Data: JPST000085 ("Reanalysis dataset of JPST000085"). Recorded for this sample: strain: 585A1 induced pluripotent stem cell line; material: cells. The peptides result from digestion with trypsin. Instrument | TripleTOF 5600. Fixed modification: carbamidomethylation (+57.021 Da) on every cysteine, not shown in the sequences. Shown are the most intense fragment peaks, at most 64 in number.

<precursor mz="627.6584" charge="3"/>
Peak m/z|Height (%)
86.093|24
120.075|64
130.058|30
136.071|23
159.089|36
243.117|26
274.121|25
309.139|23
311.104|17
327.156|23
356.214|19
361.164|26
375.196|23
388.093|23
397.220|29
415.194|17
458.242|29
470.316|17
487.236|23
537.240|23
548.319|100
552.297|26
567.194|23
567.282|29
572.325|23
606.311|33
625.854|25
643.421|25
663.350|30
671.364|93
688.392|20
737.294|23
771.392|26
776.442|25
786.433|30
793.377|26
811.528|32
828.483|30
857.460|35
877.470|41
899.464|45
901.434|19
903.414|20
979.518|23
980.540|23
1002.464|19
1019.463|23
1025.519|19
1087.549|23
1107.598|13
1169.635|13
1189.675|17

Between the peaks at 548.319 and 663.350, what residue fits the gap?
The match is aspartate (D): gap 115.031, residue mass 115.027.

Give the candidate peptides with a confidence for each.
RCAVALWFTLDPLYR 99%

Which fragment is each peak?
159.09 -> imm W, 487.24 -> b4, 548.32 -> y4, 663.35 -> y5, 671.36 -> b6, 776.44 -> y6, 857.46 -> b7, 877.47 -> y7, 1087.55 -> b9-H2O

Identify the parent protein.
Prolyl 3-hydroxylase 2 (P3H2, Q8IVL5), residues 662 to 676.

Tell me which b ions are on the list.
b4, b6 and b7.

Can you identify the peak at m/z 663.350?
That's y5 at m/z 663.350, in other words the last 5 residues (DPLYR), charge 1+.

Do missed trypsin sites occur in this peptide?
Total missed: 1 (after R1).